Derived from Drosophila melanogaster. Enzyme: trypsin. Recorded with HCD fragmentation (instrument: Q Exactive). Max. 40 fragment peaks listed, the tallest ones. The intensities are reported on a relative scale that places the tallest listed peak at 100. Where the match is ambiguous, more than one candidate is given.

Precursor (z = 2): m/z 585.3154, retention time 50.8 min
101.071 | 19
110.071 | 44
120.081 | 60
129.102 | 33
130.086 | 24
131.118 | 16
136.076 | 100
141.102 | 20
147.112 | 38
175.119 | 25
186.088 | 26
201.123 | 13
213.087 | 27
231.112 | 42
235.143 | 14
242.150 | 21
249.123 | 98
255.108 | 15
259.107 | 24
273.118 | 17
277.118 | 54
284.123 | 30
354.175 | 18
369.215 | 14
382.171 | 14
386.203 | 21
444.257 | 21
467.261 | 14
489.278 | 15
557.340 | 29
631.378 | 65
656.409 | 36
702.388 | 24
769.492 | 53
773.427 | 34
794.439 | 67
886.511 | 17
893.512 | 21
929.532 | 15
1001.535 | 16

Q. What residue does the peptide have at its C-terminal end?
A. Arginine, i.e. R.

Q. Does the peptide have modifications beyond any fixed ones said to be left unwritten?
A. None to report.

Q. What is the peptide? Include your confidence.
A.
  APDLANVINSR, highly likely

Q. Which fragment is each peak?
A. y(1) at 175.12; y(4) at 489.28; y(6) at 702.39; y(7) at 773.43; y(8) at 886.51; y(9) at 1001.54; b(3) at 284.12; b(8) at 794.44; a(2) at 141.10

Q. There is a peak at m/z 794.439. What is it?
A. The peak at m/z 794.439 is b(8): the first 8 residues (APDLANVI), charge 1+.

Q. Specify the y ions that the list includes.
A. y1, y4, y6, y7, y8 and y9.